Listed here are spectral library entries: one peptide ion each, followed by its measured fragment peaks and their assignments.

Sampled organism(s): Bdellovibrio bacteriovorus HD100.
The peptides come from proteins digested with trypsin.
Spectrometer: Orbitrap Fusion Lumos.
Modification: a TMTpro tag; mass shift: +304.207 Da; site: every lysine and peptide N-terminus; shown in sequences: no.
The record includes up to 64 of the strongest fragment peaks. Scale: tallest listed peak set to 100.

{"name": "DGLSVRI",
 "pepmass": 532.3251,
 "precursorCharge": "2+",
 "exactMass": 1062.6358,
 "m_z": [226.822,230.170,239.149,257.161,271.176,288.203,305.214,370.243,376.251,387.272,420.242,452.778,466.777,474.304,475.782,477.262,489.335,513.315,517.319,523.319,562.349,590.347,644.408,659.369,677.378,759.438,772.397,776.447,789.421,791.419,793.430,795.440,817.418,821.426,824.435,831.469,834.477,885.482,889.498,890.494,891.498,902.505,906.515,908.523,931.506,934.510,936.518],
 "RelativeIntensity": [9,2,1,1,6,1,1,1,2,1,6,2,4,2,100,3,2,1,1,2,1,7,33,5,12,1,2,4,11,4,8,9,1,2,1,2,3,4,2,3,4,29,20,24,2,2,2],
 "label": ["","","","","y2-NH3","y2","cleaved tag","y3-NH3","","y3","b1","","b6^2","y4","","b2","","","","prec-H2O^2","a3","b3","y6","b4-H2O","b4","","","b5","","","","","","","","","","","","","","","","","","",""]}
Assignment confidence: very high, 99%

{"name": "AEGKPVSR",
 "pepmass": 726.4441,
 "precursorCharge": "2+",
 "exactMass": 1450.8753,
 "m_z": [226.812,226.829,230.170,233.179,262.151,305.214,348.257,376.251,388.288,441.246,458.271,474.301,497.812,505.293,562.316,579.341,595.874,637.361,639.382,647.898,648.393,696.427,705.433,708.924,717.440,717.931,786.456,833.481,837.492,839.498,890.573,930.562,947.595,966.623,994.617,1033.615,1059.613,1076.635,1120.637,1134.649,1138.658,1147.673,1190.735,1222.719,1273.720,1277.733,1290.745,1294.755,1296.762,1318.742,1319.738,1321.745,1322.750,1324.757],
 "RelativeIntensity": [3,5,6,3,2,4,2,6,1,1,10,5,4,5,1,1,4,1,2,2,6,6,4,2,7,31,1,3,3,2,2,2,17,1,5,1,1,7,2,1,1,5,1,11,13,11,84,100,53,3,8,1,7,4],
 "label": ["","","","","y2","cleaved tag","a1","b1","","y4-NH3","y4","y6^2","b4^2","b2","b3","","b6^2","","","","","","","","prec-H2O^2","prec-NH3^2","","","","","y5","y6-NH3","y6","a4","b4","","y7-NH3","y7","","","","","b6","","","","","","","","","","",""]}
Assignment confidence: very high, 99%

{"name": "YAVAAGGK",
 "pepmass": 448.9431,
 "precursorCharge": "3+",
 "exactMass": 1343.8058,
 "m_z": [226.163,226.818,230.170,233.180,247.645,254.674,283.184,305.214,319.695,355.213,361.025,376.251,388.288,418.298,440.282,451.319,468.277,508.341,511.319,538.312,539.314,564.360,565.362,592.330,610.388,636.399,637.385,638.382,681.424,707.436,708.429,709.419,741.403,780.456,910.472],
 "RelativeIntensity": [6,6,5,3,3,10,3,8,3,3,2,2,4,1,5,22,32,33,5,4,100,3,68,2,9,15,5,86,3,5,2,43,1,1,1],
 "label": ["y1^2","","","","","y2^2","y3^2","cleaved tag","","","","","","","a1","y1","b1","y2","a2","","b2","","y3","","a3","y4","","b3","a4","y5","","b4","","b5",""]}
Assignment confidence: very high, 99%

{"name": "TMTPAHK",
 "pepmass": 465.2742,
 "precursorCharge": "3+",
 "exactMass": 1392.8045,
 "m_z": [207.643,226.826,230.170,232.176,263.157,265.155,279.154,291.152,294.693,305.161,305.213,306.163,360.028,362.027,376.250,378.258,378.738,388.289,390.304,406.263,418.298,420.241,435.325,448.237,451.320,509.309,517.369,519.290,537.303,539.847,551.390,552.392,588.376,594.321,610.356,616.873,618.440,618.880,619.881,620.337,638.351,659.415,756.465,767.508,768.507,771.514,772.515,773.518,774.517,806.440,1071.602,1079.627,1081.644,1083.632,1156.019,1422.009],
 "RelativeIntensity": [4,33,11,5,4,4,7,4,23,14,22,33,8,17,9,9,9,10,11,14,100,39,57,21,53,5,5,4,21,4,5,6,18,7,6,5,6,11,14,9,31,10,14,32,40,47,50,53,66,13,5,4,5,7,7,3],
 "label": ["","","","","","","","","y2^2","","cleaved tag","","","","","","y4^2","","","b1","","","","","y1","a2","","b2-H2O","b2","","","","y2","","a3","","","","","b3-H2O","b3","y3","y4","","","","","","","b5","","","","","",""]}
Assignment confidence: very high, 99%

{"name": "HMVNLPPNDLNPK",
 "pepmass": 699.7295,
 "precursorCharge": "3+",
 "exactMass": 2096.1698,
 "m_z": [226.829,230.170,274.690,305.214,310.139,321.209,328.150,345.176,376.251,381.726,388.287,393.715,419.243,424.182,442.274,447.286,450.316,451.319,456.208,489.335,516.346,534.358,547.371,548.372,562.311,573.314,579.378,599.839,619.411,636.404,645.389,662.411,692.464,709.383,716.462,723.436,780.456,786.423,792.947,800.464,800.962,805.954,814.459,814.959,822.465,837.478,839.530,899.508,950.525,954.557,966.521,978.531,1025.597,1042.560,1095.559,1171.669,1196.607,1213.635,1238.702,1239.701,1242.709,1243.713,1245.721,1473.799],
 "RelativeIntensity": [5,10,21,19,5,88,4,6,17,4,21,10,3,7,6,3,4,28,12,17,5,4,9,100,12,3,8,6,7,16,3,3,4,9,20,8,7,7,5,4,12,10,8,39,9,9,8,5,6,3,8,6,3,7,3,5,4,5,7,21,7,16,15,4],
 "label": ["","","y2^2","cleaved tag","","","","","","","","b4^2","","internal PPND","b1","","","y1","","","","","","y2","","b2","","y8^2","","","y3-NH3","y3","","b10-H2O^2","","","","b4","","","","","","","","","","b5","","","","","","","","","","","","","","","",""]}
Assignment confidence: very high, 99%

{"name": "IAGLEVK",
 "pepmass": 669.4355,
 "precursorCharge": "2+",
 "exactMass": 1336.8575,
 "m_z": [226.819,226.834,230.169,233.128,297.199,305.214,333.189,335.171,345.224,359.029,361.027,388.287,390.303,418.297,418.331,446.204,451.318,489.334,506.293,508.342,508.807,509.308,546.356,550.386,564.402,565.356,573.827,631.444,632.436,637.854,659.440,660.434,675.401,679.429,731.503,760.491,763.449,764.457,765.457,774.474,778.537,779.538,788.481,792.513,849.535,859.557,877.538,887.549,902.565,920.467,920.570,924.509,925.016,926.522,1023.629,1033.657,1108.704,1164.731,1165.736,1176.747,1180.747,1181.748,1182.757,1210.760],
 "RelativeIntensity": [37,3,32,10,3,37,5,5,6,4,4,9,29,77,4,5,78,27,4,11,5,7,22,34,17,4,7,9,6,11,23,7,8,24,5,4,3,5,6,7,6,8,49,10,27,5,4,34,4,4,55,4,6,5,4,15,17,6,7,23,70,84,100,4],
 "label": ["","","","","","cleaved tag","","","","","","","a1","b1","","","y1","b2","","","","","b3","y2","","","","a4","","","b4","prec-H2O^2","","y3","","a5","","","","","","","b5","y4","y5","a6","","b6","y6-H2O","","y6","","","","","","","","","","","","",""]}
Assignment confidence: very high, 99%